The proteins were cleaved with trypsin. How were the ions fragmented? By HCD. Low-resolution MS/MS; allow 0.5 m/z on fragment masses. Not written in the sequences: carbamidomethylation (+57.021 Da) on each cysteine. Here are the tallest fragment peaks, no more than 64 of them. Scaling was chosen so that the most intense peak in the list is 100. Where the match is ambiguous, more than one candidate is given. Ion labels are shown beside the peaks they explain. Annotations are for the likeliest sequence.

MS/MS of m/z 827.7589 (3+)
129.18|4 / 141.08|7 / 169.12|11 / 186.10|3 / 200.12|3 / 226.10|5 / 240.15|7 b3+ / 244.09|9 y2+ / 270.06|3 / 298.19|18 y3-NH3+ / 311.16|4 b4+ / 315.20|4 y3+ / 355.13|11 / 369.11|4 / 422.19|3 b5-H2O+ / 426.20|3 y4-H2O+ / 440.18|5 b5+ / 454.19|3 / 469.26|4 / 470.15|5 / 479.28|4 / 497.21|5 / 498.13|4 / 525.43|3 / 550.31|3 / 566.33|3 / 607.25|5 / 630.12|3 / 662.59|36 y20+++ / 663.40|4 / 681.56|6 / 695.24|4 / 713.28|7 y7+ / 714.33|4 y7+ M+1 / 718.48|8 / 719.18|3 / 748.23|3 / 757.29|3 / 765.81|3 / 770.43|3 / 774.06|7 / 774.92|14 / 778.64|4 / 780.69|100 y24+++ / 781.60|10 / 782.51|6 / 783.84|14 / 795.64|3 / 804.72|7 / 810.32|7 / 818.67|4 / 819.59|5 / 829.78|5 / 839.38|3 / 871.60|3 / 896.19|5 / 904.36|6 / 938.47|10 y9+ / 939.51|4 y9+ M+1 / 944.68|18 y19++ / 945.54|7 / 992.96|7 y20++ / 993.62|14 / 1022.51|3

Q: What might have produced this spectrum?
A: AAPAEGPPGGIQPEAAEPKPTAEAPK
Chance of being right: 0.99

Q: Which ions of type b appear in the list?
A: b3, b4 and b5.

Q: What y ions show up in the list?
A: y2, y3, y7, y9, y19, y20 and y24.

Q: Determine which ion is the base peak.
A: The ion at m/z 780.69 is y24+++, corresponding to the last 24 residues (PAEGPPGGIQPEAAEPKPTAEAPK), charge 3+.